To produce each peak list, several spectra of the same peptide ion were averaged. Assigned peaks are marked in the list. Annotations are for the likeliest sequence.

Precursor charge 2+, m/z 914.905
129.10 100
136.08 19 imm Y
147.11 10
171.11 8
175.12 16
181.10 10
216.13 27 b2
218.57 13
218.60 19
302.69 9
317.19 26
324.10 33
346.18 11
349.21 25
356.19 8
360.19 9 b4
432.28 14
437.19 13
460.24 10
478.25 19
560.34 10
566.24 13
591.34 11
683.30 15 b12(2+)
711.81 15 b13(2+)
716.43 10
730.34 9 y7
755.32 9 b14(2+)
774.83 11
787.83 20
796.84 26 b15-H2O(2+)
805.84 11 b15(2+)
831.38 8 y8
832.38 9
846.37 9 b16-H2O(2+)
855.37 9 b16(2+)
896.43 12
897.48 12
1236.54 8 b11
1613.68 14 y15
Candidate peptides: {"SKGSYSC[Carbamidomethyl]EVTHEGSTVT": "99%"}
Modifications: carbamidomethylation on C7
Calculated monoisotopic mass: 1827.7945 Da
Explained intensity: 29%
Bond coverage: 10 of 16

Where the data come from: Source species: Escherichia coli. Peptides were fragmented with HCD.